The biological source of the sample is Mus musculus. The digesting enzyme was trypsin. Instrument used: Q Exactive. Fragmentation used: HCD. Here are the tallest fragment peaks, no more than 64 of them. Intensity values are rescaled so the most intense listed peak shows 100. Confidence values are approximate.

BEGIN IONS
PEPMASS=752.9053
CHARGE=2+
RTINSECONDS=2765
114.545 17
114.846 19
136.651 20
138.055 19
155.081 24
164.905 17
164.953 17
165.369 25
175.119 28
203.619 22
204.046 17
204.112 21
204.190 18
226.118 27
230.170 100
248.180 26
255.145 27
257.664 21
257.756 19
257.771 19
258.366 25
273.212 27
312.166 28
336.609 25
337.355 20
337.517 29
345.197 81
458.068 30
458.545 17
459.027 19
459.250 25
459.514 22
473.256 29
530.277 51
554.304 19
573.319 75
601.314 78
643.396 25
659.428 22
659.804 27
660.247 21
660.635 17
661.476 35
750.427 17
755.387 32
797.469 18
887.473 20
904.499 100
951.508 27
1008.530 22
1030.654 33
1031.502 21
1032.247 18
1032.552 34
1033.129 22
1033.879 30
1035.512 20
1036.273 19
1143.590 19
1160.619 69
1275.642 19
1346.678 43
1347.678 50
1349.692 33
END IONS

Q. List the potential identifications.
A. (+229.16)-DQGAPGPVGPAGPR (prob. 0.99)

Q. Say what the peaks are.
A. 904.499 (y10) | 230.170 (whole tag) | 345.197 (b1) | 601.314 (b4) | 573.319 (a4) | 1160.619 (y13) | 530.277 (b3) | 1032.552 (y12) | 755.387 (b6) | 473.256 (b2) | 175.119 (y1) | 312.166 (y3-NH3) | 951.508 (b8) | 255.145 (y2-NH3) | 226.118 (internal GAP) | 1008.530 (b9) | 887.473 (y10-NH3) | 554.304 (y6) | 1143.590 (y13-NH3) | 750.427 (y8)

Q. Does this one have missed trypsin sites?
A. No missed cleavages.

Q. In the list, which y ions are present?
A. y1, y6, y8, y10, y12 and y13.